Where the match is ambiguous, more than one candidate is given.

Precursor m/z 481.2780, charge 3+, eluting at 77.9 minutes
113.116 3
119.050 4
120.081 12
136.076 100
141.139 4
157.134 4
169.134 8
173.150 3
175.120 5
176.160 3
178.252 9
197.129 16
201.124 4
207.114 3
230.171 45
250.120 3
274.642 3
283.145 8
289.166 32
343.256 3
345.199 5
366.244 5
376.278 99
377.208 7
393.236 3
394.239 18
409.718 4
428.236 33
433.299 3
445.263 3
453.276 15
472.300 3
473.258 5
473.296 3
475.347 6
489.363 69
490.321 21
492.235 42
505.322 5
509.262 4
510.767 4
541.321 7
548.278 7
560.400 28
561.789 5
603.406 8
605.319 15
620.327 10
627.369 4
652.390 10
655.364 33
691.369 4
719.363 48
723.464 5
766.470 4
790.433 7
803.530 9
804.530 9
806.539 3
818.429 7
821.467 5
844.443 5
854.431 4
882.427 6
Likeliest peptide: [TMT6plex]-M[Oxidation]DINYAIK[TMT6plex]
Certainty: 0.99
Not ruled out: none
Elemental formula: C59[13C]8H110N12[15N]2O18S
Mass error: +4.8 ppm
Explained intensity: 63%
Bond coverage: 7 of 7
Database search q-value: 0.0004
Protein: Uncharacterized protein (Dhaf_0245, B8G0P4)
Protein positions: 1-8
Species: Desulfitobacterium hafniense
Order not fixed by the main ion series: none
Assignments:
136.08: imm(Y)
376.28: y1
489.36: y2
719.36: b4
230.17: tag ion
492.24: b2
655.36: b4-CH4SO
428.24: b2-CH4SO
560.40: y3
605.32: b3
818.43: b5-CH4SO
377.21: b1
541.32: b3-CH4SO
882.43: b5
723.46: y4
854.43: a5
691.37: a4

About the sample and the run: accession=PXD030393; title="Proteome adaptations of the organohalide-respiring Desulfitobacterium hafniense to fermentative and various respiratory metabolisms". The sample material stems from Desulfitobacterium hafniense DCB-2. Sample details: strain: DCB-2; material: cells; extract: OFF-Gel peptide fraction; fraction: 06. Protease used: trypsin. Recorded with HCD fragmentation (instrument: Orbitrap Fusion Lumos).